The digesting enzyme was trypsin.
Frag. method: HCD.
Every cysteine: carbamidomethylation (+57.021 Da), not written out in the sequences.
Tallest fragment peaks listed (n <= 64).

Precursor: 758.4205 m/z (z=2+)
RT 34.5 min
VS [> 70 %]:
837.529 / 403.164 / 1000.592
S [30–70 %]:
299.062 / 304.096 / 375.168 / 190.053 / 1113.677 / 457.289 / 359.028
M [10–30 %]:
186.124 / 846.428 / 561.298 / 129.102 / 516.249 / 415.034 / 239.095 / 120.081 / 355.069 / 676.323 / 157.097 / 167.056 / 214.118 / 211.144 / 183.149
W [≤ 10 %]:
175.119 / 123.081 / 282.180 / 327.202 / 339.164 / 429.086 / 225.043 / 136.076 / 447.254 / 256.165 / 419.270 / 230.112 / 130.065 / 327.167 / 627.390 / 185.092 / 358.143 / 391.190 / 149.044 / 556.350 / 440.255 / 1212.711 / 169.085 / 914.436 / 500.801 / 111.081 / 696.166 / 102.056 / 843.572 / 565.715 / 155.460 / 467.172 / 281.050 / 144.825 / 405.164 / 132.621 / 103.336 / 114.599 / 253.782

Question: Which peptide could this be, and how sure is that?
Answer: (ac)-M(ox)NVIYPLAVPKGR [0.99]

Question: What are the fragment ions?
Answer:
mz,ion
175.119,y1
457.289,y4
627.390,y6
837.529,y8
419.270,y8++
1000.592,y9
500.801,y9++
1113.677,y10
190.053,b1
304.096,b2
403.164,b3
516.249,b4
339.164,b3-CH4SO
375.168,a3
183.149,internal PL-CO
186.124,internal KG
211.144,internal PL
214.118,internal NV
282.180,internal PLA
327.202,internal NVI
136.076,immonium Y

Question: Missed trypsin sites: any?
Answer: After K11; 1 in total.